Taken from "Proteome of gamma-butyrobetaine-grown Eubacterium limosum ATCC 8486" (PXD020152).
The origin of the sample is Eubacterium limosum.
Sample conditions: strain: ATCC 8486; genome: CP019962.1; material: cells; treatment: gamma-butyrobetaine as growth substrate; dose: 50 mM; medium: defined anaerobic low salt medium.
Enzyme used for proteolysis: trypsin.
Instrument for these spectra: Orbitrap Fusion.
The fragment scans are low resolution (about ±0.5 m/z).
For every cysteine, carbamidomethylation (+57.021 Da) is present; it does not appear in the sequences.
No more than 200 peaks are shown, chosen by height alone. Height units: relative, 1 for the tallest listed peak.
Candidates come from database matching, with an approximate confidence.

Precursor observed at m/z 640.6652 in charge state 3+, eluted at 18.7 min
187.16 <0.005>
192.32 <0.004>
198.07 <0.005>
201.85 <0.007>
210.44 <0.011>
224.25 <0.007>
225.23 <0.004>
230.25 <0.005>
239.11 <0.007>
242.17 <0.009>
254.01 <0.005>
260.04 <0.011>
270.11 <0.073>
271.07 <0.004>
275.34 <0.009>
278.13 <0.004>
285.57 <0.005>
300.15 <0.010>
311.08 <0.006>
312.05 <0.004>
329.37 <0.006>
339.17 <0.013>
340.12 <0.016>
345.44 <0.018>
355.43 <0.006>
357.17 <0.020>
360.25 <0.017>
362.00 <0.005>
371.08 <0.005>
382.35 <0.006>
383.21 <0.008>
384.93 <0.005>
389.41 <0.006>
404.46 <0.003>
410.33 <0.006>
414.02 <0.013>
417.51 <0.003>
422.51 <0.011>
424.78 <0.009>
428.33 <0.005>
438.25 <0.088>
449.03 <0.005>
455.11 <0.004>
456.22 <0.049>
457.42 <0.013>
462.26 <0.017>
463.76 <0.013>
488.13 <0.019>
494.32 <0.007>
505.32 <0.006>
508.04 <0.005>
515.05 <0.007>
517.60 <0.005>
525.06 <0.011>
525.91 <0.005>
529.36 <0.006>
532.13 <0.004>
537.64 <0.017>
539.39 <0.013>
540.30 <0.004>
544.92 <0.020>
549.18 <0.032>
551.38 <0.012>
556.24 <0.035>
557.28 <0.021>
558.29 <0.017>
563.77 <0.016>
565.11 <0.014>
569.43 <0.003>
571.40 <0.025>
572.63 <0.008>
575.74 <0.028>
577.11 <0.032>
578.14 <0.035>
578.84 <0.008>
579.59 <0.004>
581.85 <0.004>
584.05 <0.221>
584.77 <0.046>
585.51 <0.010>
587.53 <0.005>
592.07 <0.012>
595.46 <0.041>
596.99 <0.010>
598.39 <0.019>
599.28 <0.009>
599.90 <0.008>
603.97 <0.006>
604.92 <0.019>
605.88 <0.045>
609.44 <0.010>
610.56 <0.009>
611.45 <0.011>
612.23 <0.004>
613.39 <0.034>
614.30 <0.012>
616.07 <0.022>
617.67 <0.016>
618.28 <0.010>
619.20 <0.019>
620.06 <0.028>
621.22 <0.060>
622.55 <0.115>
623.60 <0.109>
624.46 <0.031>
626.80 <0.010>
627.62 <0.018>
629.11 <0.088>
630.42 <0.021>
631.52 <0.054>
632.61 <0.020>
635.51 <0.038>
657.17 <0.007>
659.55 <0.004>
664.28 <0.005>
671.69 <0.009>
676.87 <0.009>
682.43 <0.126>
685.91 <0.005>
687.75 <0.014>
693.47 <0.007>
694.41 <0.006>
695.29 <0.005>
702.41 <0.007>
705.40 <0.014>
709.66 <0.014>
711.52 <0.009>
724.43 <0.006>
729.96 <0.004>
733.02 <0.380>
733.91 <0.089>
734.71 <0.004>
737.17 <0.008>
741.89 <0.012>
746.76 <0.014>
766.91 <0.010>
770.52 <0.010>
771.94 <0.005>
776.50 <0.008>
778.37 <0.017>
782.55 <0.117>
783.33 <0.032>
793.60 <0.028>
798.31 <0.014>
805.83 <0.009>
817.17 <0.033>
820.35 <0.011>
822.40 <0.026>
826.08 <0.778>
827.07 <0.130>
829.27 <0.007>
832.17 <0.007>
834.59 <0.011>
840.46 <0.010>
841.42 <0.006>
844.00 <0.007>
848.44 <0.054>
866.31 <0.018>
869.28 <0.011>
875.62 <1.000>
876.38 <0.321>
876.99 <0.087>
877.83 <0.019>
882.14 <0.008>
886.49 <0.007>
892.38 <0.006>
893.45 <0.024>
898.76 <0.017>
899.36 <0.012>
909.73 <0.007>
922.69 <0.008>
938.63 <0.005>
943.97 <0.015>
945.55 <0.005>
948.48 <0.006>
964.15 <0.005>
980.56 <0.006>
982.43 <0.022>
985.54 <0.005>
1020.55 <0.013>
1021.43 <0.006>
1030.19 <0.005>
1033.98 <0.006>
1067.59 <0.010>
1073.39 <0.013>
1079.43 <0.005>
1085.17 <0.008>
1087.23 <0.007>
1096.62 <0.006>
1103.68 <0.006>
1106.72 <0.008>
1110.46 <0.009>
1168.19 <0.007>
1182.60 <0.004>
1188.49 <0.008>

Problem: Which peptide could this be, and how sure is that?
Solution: GIVSVTFDDEFVVHDIK
Certainty: almost certain
Close rivals: none in contention

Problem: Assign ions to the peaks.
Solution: 682.43 [y11²⁺]; 733.02 [y12²⁺]; 782.55 [y13²⁺]; 826.08 [y14²⁺]; 875.62 [y15²⁺]; 584.05 [y15³⁺]; 270.11 [b3]; 456.22 [b5]; 605.88 [b11²⁺]; 438.25 [b5-H2O]; 457.42 [b5 M+1]

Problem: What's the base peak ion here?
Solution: m/z 875.62 is assigned as y15²⁺, that is, the last 15 residues (VSVTFDDEFVVHDIK), charge 2+.